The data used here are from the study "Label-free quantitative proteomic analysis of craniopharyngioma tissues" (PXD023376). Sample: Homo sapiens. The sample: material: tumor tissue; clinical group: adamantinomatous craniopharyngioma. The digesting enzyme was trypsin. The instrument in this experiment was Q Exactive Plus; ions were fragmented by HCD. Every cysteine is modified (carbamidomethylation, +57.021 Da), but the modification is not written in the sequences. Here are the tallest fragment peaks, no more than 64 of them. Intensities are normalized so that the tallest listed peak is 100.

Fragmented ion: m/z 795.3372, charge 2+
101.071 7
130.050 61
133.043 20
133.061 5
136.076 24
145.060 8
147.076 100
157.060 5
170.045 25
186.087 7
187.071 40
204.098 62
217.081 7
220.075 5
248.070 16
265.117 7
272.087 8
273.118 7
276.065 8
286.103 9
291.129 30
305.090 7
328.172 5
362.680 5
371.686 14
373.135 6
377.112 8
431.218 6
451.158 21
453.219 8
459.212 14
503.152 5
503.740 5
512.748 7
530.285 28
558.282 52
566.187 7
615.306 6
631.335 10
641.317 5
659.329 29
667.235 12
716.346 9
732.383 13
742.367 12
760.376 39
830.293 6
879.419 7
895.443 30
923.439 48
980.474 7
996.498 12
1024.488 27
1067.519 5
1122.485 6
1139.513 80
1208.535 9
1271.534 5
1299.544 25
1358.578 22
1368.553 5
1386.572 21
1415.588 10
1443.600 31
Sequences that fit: {"RGNMVTTYTDCSGQ": 0.99}
Mods: only the fixed ones; Molecular formula: C62H100N20O25S2; Explained intensity: 89%; Bond coverage: 11 of 13; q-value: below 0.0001; From protein: DnaJ homolog subfamily B member 9 (DNAJB9, Q9UBS3); Protein positions: 210-223
Peak annotations: 101.071 -> imm(Q); 130.050 -> y1-17; 133.043 -> imm(C(cam)); 136.076 -> imm(Y); 145.060 -> int(SG); 147.076 -> y1; 186.087 -> y2-18; 187.071 -> y2-17; 204.098 -> y2; 217.081 -> int(TD); 220.075 -> int(CS-28); 248.070 -> int(CS); 265.117 -> int(TY); 273.118 -> y3-18; 276.065 -> int(DC); 291.129 -> y3; 305.090 -> int(CSG); 328.172 -> b3; 371.686 -> b7-18^2; 377.112 -> int(TDC); 431.218 -> a4; 451.158 -> y4; 453.219 -> b8-18^2; 459.212 -> b4; 503.740 -> b9-18^2; 512.748 -> b9^2; 530.285 -> a5; 558.282 -> b5; 566.187 -> y5; 631.335 -> a6; 641.317 -> b6-18; 659.329 -> b6; 667.235 -> y6; 732.383 -> a7; 742.367 -> b7-18; 760.376 -> b7; 830.293 -> y7; 895.443 -> a8; 923.439 -> b8; 996.498 -> a9; 1024.488 -> b9; 1122.485 -> b10-17; 1139.513 -> b10; 1299.544 -> b11; 1358.578 -> a12; 1368.553 -> b12-18; 1386.572 -> b12; 1443.600 -> b13